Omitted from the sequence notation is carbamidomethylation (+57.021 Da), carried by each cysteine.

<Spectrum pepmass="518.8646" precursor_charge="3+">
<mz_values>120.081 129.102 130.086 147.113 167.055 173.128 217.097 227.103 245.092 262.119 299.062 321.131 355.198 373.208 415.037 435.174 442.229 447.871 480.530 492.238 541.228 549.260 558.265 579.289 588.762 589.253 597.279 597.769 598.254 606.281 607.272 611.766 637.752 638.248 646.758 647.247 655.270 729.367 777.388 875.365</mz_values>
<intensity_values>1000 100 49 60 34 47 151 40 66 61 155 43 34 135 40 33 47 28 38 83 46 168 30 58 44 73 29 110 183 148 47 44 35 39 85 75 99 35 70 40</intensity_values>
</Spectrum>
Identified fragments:
147.113 y1
373.208 y3
875.365 y7
262.119 b2
129.102 y1-H2O
130.086 y1-NH3
355.198 y3-H2O
442.229 y4-H3PO4
579.289 y5-H3PO4
777.388 y7-H3PO4
541.228 y9-H3PO4++
598.254 y11-H3PO4++
655.270 y12-H3PO4++
245.092 b2-NH3
227.103 internal PE
120.081 immonium F
Putative peptide: FNGGHS[Phospho]PTHS[Phospho]PEK
Reliability: 98%
Theoretical neutral mass: 1553.5701 Da
Matched intensity: 56%
Protein's organism: Homo sapiens
Residues the ladder does not order: F1-N2, G3-S6, P7-S10, P11-E12

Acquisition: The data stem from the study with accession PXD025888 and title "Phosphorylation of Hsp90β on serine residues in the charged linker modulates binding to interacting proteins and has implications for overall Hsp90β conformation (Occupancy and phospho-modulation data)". Taxon: Homo sapiens. Data were collected on Orbitrap Fusion.